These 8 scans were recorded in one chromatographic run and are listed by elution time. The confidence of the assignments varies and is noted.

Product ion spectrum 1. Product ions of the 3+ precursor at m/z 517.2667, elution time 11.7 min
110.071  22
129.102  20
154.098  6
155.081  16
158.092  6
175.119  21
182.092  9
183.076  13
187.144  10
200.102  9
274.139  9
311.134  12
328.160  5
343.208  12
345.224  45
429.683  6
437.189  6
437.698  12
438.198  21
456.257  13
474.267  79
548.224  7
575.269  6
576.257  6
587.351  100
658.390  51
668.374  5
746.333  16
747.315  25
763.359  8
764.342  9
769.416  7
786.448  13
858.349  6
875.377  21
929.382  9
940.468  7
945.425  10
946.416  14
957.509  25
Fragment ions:
175.119,y1 +R
345.224,y3 +GL
474.267,y4 +E
587.351,y5 +L
658.390,y6 +A
786.448,y7 +Q
957.509,y9 +GN
200.102,b2 +QA
328.160,b3 +Q
764.342,b7
158.092,y1-NH3
456.257,y4-H2O
769.416,y7-NH3
182.092,b2-H2O
183.076,b2-NH3
311.134,b3-NH3
575.269,b5-H2O
576.257,b5-NH3
746.333,b7-H2O
747.315,b7-NH3
875.377,b8-NH3
437.698,b8-H2O++
945.425,b9-H2O
946.416,b9-NH3
437.189,int. QHGN
110.071,imm(H)
Peptide: QAQQHGNQALEGLR (0.99)
PTMs: none
Formula: C63H104N24O22
Calculated monoisotopic mass: 1548.7757 Da
Protein: DNA ligase (SMACR_00082, A0A8S8ZKB7)

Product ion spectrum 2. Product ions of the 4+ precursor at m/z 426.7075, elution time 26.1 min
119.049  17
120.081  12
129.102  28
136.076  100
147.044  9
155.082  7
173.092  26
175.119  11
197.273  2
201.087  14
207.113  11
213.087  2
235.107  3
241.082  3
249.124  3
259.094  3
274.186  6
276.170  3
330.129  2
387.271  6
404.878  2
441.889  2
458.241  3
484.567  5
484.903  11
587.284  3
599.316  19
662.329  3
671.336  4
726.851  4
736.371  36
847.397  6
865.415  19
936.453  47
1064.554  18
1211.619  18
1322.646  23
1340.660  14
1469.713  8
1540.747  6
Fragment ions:
175.119,y1 +R
274.186,y2 +V
387.271,y3 +L
599.316,y5 +D(-h2o)D
736.371,y6 +H
865.415,y7 +E
936.453,y8 +A
1064.554,y9 +K
1211.619,y10 +F
1340.660,y11 +E
1469.713,y12 +E
1540.747,y13 +A
235.107,b2 +YA
847.397,y7-H2O
1322.646,y11-H2O
662.329,y11-NH3++
726.851,y12-NH3++
207.113,a2
173.092,int. AE-CO
201.087,int. AE
241.082,int. EE-H2O
259.094,int. EE
276.170,int. FK
330.129,int. AEE
120.081,imm(F)
136.076,imm(Y)
Peptide: YAEEFKAEHD(-h2o)DLVR (0.45) / YAEEFKAEHDD(-h2o)LVR (0.45)
The peaks do not settle the modification site.
Protein: Transketolase (SMACR_04018, A0A8S8ZPE7)

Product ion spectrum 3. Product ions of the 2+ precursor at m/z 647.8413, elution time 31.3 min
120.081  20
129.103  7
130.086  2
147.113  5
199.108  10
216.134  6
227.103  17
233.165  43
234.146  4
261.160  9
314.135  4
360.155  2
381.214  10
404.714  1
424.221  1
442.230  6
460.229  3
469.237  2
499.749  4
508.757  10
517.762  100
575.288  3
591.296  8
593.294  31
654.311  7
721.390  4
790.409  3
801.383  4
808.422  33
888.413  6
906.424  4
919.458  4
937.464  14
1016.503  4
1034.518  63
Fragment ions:
147.113,y1 +K
234.146,y2 +S
381.214,y3 +F
593.294,y5 +PD
721.390,y6 +K
808.422,y7 +S
404.714,y7++
937.464,y8 +E
469.237,y8++
1034.518,y9 +P
517.762,y9++
591.296,y10++ +F
261.160,b2 +LF
129.103,y1-H2O
130.086,y1-NH3
216.134,y2-H2O
575.288,y5-H2O
790.409,y7-H2O
919.458,y8-H2O
460.229,y8-H2O++
1016.503,y9-H2O
508.757,y9-H2O++
233.165,a2
199.108,int. PE-CO
227.103,int. PE
314.135,int. PES
360.155,int. PDF
442.230,int. PESK
654.311,int. PESKPD
120.081,imm(F)
Peptide: LFPESKPDFSK (0.90)
PTMs: none
Formula: C61H91N13O18
Calculated monoisotopic mass: 1293.6605 Da
Protein: Pyruvate kinase (SMACR_04927, A0A8S8ZME6)

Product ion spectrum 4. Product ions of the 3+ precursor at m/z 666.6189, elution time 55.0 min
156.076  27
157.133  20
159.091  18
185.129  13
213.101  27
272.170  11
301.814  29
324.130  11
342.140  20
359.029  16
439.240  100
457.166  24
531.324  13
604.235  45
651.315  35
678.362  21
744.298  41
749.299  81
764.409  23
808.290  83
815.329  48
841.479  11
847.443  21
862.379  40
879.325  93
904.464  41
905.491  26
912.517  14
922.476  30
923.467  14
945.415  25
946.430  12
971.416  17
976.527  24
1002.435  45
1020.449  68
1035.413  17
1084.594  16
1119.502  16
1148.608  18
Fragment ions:
156.076,y1 +H
213.101,y2 +G
342.140,y3 +E
457.166,y4 +D
604.235,y5 +F
808.290,y7 +GM(ox)
879.325,y8 +A
1035.413,y10 +GV
749.299,b6
862.379,b7 +L
1020.449,b9 +TG
324.130,y3-H2O
815.329,y8-CH4SO
971.416,y10-CH4SO
439.240,b4-H3PO4
651.315,b6-H3PO4
764.409,b7-H3PO4
945.415,b8-H2O
922.476,b9-H3PO4
1002.435,b9-H2O
Peptide: RQAT(ph)PDLTGVAGM(ox)FDEGH (0.95)
PTMs: phosphorylation on T4 and oxidation on M13
Formula: C80H125N24O32PS
Calculated monoisotopic mass: 1996.8350 Da
Protein: Importin N-terminal domain-containing protein (SMACR_03497, A0A8S8ZF36)

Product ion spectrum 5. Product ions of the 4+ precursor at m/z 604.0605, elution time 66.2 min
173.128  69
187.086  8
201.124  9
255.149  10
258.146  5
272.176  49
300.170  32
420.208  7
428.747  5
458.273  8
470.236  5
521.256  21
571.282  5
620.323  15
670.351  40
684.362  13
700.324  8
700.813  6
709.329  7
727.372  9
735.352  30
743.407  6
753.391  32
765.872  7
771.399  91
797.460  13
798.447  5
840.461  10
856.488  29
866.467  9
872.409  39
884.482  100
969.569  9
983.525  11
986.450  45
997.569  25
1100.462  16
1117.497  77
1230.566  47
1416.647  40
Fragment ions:
420.208,y4
521.256,y5 +T
620.323,y6 +V
735.352,y7 +D
872.409,y8 +H
986.450,y9 +N
1117.497,y10 +M
1230.566,y11 +I
1416.647,y12 +W
201.124,b2 +SL
458.273,b4 +TR
670.351,b6 +PD
771.399,b7 +T
884.482,b8 +I
997.569,b9 +I
258.146,y2-H2O
1100.462,y10-NH3
700.324,y12-NH3++
753.391,b7-H2O
866.467,b8-H2O
173.128,a2
743.407,a7
856.488,a8
969.569,a9
272.176,int. IW-CO
300.170,int. IW
470.236,int. TRPD
Peptide: SLTRPDTIIWIMNHDVTGSEK (0.99)
PTMs: none
Formula: C105H169N29O34S
Calculated monoisotopic mass: 2412.2107 Da
Protein: Uncharacterized protein (SMACR_07760, A0A8S8ZPT6)

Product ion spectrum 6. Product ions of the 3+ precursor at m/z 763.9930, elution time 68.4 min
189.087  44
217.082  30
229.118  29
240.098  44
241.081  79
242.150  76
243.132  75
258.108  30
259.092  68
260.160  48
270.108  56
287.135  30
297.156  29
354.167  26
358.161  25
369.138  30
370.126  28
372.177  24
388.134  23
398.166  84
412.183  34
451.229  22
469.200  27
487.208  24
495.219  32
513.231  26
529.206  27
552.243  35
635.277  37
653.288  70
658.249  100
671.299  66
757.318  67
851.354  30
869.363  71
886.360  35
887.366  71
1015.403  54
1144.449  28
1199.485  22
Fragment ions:
260.160,y2 +QL
217.082,b2 +DT
513.231,b6
887.366,b10
242.150,y2-H2O
243.132,y2-NH3
372.177,y3-NH3
495.219,b6-H2O
869.363,b10-H2O
189.087,a2
270.108,int. PGD
297.156,int. PAGA
358.161,int. EVE
370.126,int. EEE-H2O
388.134,int. EEE
398.166,int. PGDQ
412.183,int. PAGAN(deam)
529.206,int. PGDQM
658.249,int. PGDQME
Peptide: DTPAGAN(deam)GTTPGDQMEVEEEQL (0.55)

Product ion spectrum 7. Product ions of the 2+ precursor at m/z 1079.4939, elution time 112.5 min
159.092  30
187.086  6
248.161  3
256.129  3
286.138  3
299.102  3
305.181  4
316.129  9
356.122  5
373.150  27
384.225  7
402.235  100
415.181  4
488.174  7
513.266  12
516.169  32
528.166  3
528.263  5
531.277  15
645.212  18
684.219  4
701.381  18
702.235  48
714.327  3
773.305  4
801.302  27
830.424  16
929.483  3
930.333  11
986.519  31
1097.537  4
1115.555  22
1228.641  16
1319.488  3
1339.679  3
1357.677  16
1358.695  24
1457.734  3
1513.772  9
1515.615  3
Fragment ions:
248.161,y2 +TK
305.181,y3 +G
402.235,y4 +P
531.277,y5 +E
701.381,y7 +GL
830.424,y8 +E
986.519,y10 +GV
1115.555,y11 +E
1228.641,y12 +L
1357.677,y13 +E
1513.772,y15 +GV
516.169,b3 +C(pyrocam)WW
645.212,b4 +E
702.235,b5 +G
801.302,b6 +V
384.225,y4-H2O
513.266,y5-H2O
1097.537,y11-H2O
1339.679,y13-H2O
684.219,b5-H2O
488.174,a3
773.305,a6
256.129,int. PGT
286.138,int. EGV
316.129,int. WE
373.150,int. WEG
415.181,int. EGVE
159.092,imm(W)
Peptide: C(pyrocam)WWEGVELEGVEGLEPGTK (0.70)

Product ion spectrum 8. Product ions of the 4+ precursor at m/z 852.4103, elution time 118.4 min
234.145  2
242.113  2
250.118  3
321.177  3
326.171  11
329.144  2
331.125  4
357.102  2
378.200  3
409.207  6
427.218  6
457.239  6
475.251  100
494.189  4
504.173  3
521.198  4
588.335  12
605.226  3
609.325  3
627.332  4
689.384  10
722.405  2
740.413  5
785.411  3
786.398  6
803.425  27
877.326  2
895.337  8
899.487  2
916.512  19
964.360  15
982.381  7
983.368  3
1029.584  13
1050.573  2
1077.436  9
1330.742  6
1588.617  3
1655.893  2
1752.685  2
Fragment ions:
234.145,y2 +SK
321.177,y3 +S
378.200,y4 +G
475.251,y5 +P
588.335,y6 +I
689.384,y7 +T
803.425,y8 +N
916.512,y9 +L
1029.584,y10 +L
1330.742,y13 +TSL
521.198,b5
895.337,b9
982.381,b10 +S
1588.617,b15
457.239,y5-H2O
785.411,y8-H2O
786.398,y8-NH3
899.487,y9-NH3
357.102,b4-NH3
504.173,b5-NH3
605.226,b6-NH3
877.326,b9-H2O
964.360,b10-H2O
1077.436,b11-H2O
242.113,int. PGS
326.171,int. PEV
329.144,int. PGSS
331.125,int. SEN
427.218,int. PEVT
494.189,int. SENY
627.332,int. PEVTSL
Peptide: N(deam)GSNFTSDASISENYYPEVTSLLLNTIPGSSK (0.85)
PTMs: deamidation on N1
Formula: C148H228N36O56
Calculated monoisotopic mass: 3405.6100 Da
Protein: 7alpha-cephem-methoxylase P8 chain (SMACR_02342, A0A8S8ZXA4)

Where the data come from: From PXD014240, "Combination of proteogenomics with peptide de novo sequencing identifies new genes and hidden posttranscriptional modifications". Origin (species): Sordaria macrospora. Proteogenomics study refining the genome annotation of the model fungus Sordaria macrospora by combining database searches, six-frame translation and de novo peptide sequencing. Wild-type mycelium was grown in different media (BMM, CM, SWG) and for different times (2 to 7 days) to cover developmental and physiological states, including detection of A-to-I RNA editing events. For digestion, trypsin was used.